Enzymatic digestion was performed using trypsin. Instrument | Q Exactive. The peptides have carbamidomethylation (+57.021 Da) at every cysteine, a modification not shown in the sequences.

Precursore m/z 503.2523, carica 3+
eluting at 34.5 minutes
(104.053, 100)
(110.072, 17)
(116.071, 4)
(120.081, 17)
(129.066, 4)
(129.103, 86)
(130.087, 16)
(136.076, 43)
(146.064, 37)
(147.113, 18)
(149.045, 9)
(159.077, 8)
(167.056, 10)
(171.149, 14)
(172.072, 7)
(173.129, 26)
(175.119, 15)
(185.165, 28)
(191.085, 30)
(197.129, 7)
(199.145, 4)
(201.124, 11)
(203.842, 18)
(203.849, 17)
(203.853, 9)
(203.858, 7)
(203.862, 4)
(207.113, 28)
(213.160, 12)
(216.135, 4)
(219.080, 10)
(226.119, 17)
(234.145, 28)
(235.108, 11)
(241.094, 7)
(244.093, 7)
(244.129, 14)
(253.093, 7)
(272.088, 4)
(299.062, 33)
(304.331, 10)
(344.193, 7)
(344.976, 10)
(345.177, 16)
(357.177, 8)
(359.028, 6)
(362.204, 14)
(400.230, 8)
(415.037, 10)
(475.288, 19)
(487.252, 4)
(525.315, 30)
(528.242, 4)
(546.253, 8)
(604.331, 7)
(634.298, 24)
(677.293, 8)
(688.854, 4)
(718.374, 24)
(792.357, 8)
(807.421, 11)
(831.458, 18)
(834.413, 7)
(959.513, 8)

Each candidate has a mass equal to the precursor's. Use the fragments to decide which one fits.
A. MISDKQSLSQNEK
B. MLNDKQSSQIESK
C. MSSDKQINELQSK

C (MSSDKQINELQSK).

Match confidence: almost certain, 99%
Fragment annotation:
104.053	M immonium
129.103	y1-H2O
130.087	y1-NH3
147.113	y1
191.085	a2
216.135	y2-H2O
219.080	b2
234.145	y2
344.193	y3-H2O
345.177	y3-NH3
357.177	int INE
362.204	y3
475.288	y4
604.331	y5
677.293	b6
688.854	y12^2
718.374	y6
831.458	y7
959.513	y8